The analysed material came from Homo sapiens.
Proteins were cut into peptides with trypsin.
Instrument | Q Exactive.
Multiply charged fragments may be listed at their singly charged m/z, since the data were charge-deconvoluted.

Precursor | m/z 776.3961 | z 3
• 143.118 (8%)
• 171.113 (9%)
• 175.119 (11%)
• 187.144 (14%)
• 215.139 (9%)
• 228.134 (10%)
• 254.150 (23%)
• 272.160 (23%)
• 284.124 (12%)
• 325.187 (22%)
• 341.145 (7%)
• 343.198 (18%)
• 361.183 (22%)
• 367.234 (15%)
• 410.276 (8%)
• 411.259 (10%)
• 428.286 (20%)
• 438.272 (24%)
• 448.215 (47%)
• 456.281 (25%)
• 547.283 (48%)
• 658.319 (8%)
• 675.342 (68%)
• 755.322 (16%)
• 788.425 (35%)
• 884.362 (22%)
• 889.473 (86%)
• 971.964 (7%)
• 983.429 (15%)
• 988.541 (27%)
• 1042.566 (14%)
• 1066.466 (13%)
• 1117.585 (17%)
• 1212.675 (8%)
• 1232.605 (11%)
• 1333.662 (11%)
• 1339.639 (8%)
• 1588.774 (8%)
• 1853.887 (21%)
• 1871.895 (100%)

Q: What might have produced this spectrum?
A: GLTLAPADGPTTDEVTLQVSGER
Estimated confidence: 0.99

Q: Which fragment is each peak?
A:
y1 +R 175.12
y3 +GE 361.18
y4 +S 448.22
y5 +V 547.28
y6 +Q 675.34
y7 +L 788.43
y8 +T 889.47
y9 +V 988.54
y10 +E 1117.59
y11 +D 1232.61
y12 +T 1333.66
y15 +GPT 1588.77
y18 +PAD 1871.90
y19 2+ +A 971.96
b2 +GL 171.11
b3 +T 272.16
b5 +LA 456.28
b14 1339.64
y6-NH3 658.32
y18-H2O 1853.89
b3-H2O 254.15
b4-H2O 367.23
b5-H2O 438.27
a2 143.12
a5 428.29
int. LT-CO 187.14
int. LT 215.14
int. QV 228.13
int. PAD 284.12
int. TLQ-H2O 325.19
int. PADG 341.15
int. TLQ 343.20

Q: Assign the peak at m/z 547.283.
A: m/z 547.283 is labelled y5, which refers to the last 5 residues (VSGER), charge 1+.

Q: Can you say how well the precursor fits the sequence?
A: theoretical_mz=776.3957; error=+0.5 ppm.

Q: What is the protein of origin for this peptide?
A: Serine/threonine-protein kinase/endoribonuclease IRE2 (ERN2, Q76MJ5), residues 314 to 336.